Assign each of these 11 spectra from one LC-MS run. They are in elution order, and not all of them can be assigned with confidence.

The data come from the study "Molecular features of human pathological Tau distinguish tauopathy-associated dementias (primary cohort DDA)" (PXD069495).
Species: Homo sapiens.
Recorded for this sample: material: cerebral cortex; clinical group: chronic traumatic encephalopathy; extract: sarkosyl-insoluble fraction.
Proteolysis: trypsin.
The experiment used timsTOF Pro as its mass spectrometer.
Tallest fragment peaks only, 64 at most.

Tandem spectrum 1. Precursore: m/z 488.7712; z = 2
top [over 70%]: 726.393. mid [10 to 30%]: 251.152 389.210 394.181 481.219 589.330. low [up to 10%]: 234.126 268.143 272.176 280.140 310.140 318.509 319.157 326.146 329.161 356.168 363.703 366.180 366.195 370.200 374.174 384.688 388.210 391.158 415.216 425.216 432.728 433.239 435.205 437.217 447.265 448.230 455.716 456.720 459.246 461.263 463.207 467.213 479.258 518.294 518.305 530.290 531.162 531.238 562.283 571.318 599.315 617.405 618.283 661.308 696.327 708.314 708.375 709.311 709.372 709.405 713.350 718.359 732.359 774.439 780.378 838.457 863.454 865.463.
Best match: LHHAANSVK, probability 99%
Molecular formula: C42H69N15O12
From protein: Succinate-semialdehyde dehydrogenase, mitochondrial (ALDH5A1, P51649)
Cleavage: one end was not made by the enzyme
Fragment matches: y7 = 726.393; y6 = 589.330; b2 = 251.152; b3 = 388.210; y7-NH3 = 709.372; internal HAA = 280.140; y5 = 518.294; b3-H2O = 370.200; b5 = 530.290; b7-H2O = 713.350; y6-H2O = 571.318; b4 = 459.246; y8 = 863.454; y7++ = 363.703; y7-H2O = 708.375; b7++ = 366.180; y4 = 447.265

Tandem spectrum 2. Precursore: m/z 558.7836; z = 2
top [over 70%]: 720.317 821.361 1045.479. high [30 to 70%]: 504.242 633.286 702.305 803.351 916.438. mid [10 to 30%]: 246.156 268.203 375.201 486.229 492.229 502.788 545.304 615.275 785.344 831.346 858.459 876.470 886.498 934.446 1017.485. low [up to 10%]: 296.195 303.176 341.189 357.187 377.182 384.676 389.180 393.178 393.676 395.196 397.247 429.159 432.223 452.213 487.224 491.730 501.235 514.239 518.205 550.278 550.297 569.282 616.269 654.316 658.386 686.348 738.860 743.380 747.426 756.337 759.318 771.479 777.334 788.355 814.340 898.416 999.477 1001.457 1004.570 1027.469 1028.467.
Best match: VTLT(-h2o)SEEEAR, probability 55% or VTLTS(-h2o)EEEAR, probability 25% or VT(-h2o)LTSEEEAR, probability 5% or another sequence or form, probability 15%
The doubt is over which residue is modified.
From protein: L-lactate dehydrogenase A chain (LDHA, P00338)
Fragment matches (best match): y6 = 720.317; y7 = 803.351; y5 = 633.286; y8 = 916.438; y6-H2O = 702.305; y4 = 504.242; y7-H2O = 785.344; y9 = 1017.485; y5-H2O = 615.275; y4-H2O = 486.229; y3 = 375.201; y2 = 246.156; y3-H2O = 357.187; internal T(-h2o)SEE = 429.159; b4 = 397.247; y7-H2O++ = 393.178; y9-H2O = 999.477; b3-H2O = 296.195

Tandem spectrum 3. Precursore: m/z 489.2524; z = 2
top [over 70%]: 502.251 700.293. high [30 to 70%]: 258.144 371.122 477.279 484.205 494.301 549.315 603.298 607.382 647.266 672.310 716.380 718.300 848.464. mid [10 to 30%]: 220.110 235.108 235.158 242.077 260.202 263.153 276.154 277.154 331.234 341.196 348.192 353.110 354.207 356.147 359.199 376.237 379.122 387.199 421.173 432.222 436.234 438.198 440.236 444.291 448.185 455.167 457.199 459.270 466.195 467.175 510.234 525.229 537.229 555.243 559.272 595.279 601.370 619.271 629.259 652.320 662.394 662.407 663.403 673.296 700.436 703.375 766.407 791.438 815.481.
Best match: GSDE(-h2o)LYAIK, probability 40% or GS(-h2o)DELYAIK, probability 25% or GSD(-h2o)ELYAIK, probability 20%
The doubt is over which residue is modified.
From protein: Protein kinase C gamma type (PRKCG, P05129)
Fragment matches (best match): b7-H2O = 700.293; y4 = 494.301; b6 = 647.266; b4 = 371.122; b5 = 484.205; b7 = 718.300; y5 = 607.382; y4-NH3 = 477.279; b6-H2O = 629.259; b4-H2O = 353.110; y3 = 331.234; internal LYA = 348.192; y2 = 260.202; b5-H2O = 466.195; b3-H2O = 242.077; a6 = 619.271

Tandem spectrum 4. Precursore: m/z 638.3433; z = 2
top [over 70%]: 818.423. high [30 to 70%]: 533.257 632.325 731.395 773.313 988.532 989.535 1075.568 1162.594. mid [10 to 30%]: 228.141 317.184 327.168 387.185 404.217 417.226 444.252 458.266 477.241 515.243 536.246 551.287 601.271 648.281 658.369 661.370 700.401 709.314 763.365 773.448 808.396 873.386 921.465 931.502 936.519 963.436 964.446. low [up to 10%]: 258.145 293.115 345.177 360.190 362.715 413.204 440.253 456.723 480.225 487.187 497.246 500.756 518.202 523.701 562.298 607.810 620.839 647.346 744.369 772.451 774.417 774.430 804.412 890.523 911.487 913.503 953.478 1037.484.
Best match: ISSGLSVVEQEK, probability 99%
Molecular formula: C54H94N14O21
From protein: Gamma-enolase (ENO2, P09104)
Cleavage: one end was not made by the enzyme
Fragment matches: y7 = 818.423; y5 = 632.325; y11 = 1162.594; y10 = 1075.568; y4 = 533.257; y6 = 731.395; y9 isotope = 989.535; y9 = 988.532; b4-H2O = 327.168; y3 = 404.217; a4 = 317.184; y3-NH3 = 387.185; y4-H2O = 515.243; y8 = 931.502; b5-H2O = 440.253; b4 = 345.177; y2-H2O = 258.145; y8-H2O = 913.503

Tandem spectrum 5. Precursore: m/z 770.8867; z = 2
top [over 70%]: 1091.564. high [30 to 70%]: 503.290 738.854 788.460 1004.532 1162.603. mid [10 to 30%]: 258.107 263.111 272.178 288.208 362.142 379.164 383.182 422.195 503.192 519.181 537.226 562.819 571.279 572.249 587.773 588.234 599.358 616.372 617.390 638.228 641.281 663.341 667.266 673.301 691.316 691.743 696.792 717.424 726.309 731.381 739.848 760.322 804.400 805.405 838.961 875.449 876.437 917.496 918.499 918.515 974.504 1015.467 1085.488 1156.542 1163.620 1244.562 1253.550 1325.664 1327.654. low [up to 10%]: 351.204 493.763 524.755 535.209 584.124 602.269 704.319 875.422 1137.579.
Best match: SQYASSEATISQLR, probability 99%
Molecular formula: C64H105N19O25
From protein: Early endosome antigen 1 (EEA1, Q15075)
Cleavage: one end was not made by the enzyme
Fragment matches: y10 = 1091.564; y4 = 503.290; y11 = 1162.603; y7 = 788.460; y9 = 1004.532; y6 = 717.424; y12 = 1325.664; b3 = 379.164; y5 = 616.372; y12++ = 663.341; b5 = 537.226; y5-NH3 = 599.358; y8 = 917.496; y2 = 288.208; b12 = 1253.550; y9-H2O++ = 493.763

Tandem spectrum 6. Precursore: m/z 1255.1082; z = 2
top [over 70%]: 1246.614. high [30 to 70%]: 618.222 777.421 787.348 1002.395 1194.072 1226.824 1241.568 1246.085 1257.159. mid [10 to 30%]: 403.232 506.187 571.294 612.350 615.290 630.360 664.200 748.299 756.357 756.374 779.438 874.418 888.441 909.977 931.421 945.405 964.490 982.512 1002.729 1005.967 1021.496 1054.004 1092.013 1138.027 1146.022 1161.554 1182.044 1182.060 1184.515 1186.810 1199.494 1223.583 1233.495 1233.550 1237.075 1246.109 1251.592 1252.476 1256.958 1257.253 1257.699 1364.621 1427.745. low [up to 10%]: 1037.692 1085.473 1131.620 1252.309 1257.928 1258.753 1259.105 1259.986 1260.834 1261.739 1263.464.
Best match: unidentified

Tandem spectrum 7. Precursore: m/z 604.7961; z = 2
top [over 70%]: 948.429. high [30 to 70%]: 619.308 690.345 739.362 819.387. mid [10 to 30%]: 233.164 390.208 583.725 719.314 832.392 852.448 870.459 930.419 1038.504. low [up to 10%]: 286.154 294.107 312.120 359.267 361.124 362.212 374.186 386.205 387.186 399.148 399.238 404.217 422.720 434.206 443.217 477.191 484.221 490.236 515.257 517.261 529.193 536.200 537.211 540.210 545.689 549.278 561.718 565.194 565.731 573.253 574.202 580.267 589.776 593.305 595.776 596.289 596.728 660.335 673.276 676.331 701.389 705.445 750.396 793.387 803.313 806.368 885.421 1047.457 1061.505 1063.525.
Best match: FLEEASQQEK, probability 99%
Molecular formula: C52H81N13O20
From protein: Guanine deaminase (GDA, Q9Y2T3)
Cleavage: one end was not made by the enzyme
Fragment matches: y8 = 948.429; y6 = 690.345; y7 = 819.387; y5 = 619.308; y8-H2O = 930.419; a2 = 233.164; b3 = 390.208; y3 = 404.217; p-NH3++ = 596.289; y9 = 1061.505; internal LEEA = 443.217; y4-NH3 = 515.257; y3-NH3 = 387.186; a3 = 362.212; y3-H2O = 386.205

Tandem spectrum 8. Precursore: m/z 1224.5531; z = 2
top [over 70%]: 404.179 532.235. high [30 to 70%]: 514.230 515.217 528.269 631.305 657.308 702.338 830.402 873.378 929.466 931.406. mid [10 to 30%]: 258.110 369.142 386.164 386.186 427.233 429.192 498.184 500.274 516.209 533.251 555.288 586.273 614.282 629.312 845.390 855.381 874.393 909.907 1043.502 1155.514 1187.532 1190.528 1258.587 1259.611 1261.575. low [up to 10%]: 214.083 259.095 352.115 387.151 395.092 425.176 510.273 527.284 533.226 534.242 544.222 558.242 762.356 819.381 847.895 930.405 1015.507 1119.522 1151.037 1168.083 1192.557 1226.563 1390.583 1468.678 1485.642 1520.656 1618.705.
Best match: VAEDLESEGLM(ox)AEEVQAVQQQE, probability 99%
Molecular formula: C100H162N26O43S
From protein: Spectrin alpha chain, non-erythrocytic 1 (SPTAN1, Q13813)
Cleavage: one end was not made by the enzyme
Fragment matches: y4 = 532.235; y3 = 404.179; y4-NH3 = 515.217; y7 = 830.402; y6 = 702.338; y4-H2O = 514.230; y5 = 631.305; b5 = 528.269; y8 = 929.466; b8 = 873.378; b6 = 657.308; b11 = 1190.528; y2-H2O = 258.110; y3-H2O = 386.164; b10 = 1043.502; y5-NH3 = 614.282; y11 = 1258.587; a8 = 845.390; y10 = 1187.532; b8-H2O = 855.381; b12 = 1261.575; a6 = 629.312; a5 = 500.274; b9 = 930.405; y3-NH3 = 387.151; p-CH4SO++ = 1192.557; b13 = 1390.583; y2-NH3 = 259.095; b15 = 1618.705

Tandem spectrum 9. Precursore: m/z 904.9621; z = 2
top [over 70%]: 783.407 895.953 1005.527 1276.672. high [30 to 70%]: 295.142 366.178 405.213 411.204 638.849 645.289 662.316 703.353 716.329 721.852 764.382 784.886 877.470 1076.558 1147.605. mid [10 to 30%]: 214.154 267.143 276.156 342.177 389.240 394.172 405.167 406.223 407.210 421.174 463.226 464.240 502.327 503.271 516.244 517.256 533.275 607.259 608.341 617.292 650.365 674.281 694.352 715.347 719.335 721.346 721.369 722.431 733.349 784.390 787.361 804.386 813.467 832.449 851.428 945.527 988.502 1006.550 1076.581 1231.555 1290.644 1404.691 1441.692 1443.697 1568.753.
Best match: QLYQEAAQLDM(ox)LLEK, probability 99%
Molecular formula: C79H129N19O27S
From protein: Flotillin-1 (FLOT1, O75955)
Cleavage: one end was not made by the enzyme
Fragment matches: p-H2O++ = 895.953; y8 = 1005.527; b5-NH3 = 645.289; y7 = 877.470; y10 = 1147.605; b5 = 662.316; y9 = 1076.558; b6-NH3 = 716.329; b3 = 405.213; y6 = 764.382; b6 = 733.349; y12 = 1404.691; b4-NH3 = 516.244; b7 = 804.386; a2 = 214.154; b7-NH3 = 787.361; y4 = 502.327; y13++ = 784.390; y3 = 389.240; b4 = 533.275; y7-CH4SO = 813.467; internal YQE = 421.174; y2 = 276.156; y8-NH3 = 988.502; y8++ = 503.271; y12-NH3++ = 694.352; b6-H2O = 715.347

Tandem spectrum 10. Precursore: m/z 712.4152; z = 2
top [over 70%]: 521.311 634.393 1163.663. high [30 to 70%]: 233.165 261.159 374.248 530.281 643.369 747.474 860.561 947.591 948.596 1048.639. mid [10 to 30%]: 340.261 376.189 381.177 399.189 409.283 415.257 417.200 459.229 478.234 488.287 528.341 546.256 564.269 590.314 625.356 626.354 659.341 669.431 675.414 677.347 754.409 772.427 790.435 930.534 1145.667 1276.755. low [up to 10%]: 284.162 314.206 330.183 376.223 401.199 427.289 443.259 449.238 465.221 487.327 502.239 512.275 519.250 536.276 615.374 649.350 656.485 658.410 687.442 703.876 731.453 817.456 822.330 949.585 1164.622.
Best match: FIDTSIILFLNK, probability 99%
Molecular formula: C69H110N14O18
From protein: Guanine nucleotide-binding protein G(o) subunit alpha (GNAO1, P09471)
Cleavage: one end was not made by the enzyme
Fragment matches: y5 = 634.393; y4 = 521.311; b10 = 1163.663; a2 = 233.165; y6 = 747.474; y7 = 860.561; y8 = 947.591; y6++ = 374.248; y9 = 1048.639; b2 = 261.159; b3 = 376.189; internal IDTS = 417.200; b6-H2O = 659.341; b7-H2O = 772.427; b5-H2O = 546.256; b7 = 790.435; b4-H2O = 459.229; y11 = 1276.755; b10-H2O = 1145.667; internal TSII = 415.257; b6 = 677.347; b5 = 564.269; internal IIL = 340.261; internal LFLN = 488.287; internal IILF = 487.327; internal SIIL = 427.289; internal SII = 314.206

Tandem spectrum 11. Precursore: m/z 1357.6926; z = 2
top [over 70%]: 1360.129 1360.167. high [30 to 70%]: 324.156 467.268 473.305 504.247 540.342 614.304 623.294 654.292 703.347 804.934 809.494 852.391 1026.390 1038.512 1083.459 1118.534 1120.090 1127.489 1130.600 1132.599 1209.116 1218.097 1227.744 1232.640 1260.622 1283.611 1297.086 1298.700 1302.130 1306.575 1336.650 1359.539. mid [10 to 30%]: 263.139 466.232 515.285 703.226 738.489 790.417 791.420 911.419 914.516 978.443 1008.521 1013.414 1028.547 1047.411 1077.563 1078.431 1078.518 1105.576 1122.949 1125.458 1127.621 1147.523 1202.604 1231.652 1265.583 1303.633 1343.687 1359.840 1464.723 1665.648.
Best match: YVW(diox)AATAGGVFQSITPIEIDM(ox)IVGK, probability 35% or another sequence or form, probability 65%
Fragment matches: y23-NH3++ = 1218.097; b12 = 1283.611; y10 = 1130.600; b5 = 623.294; b8 = 852.391; y7 = 791.420; b12-H2O = 1265.583; b2 = 263.139; y11 = 1231.652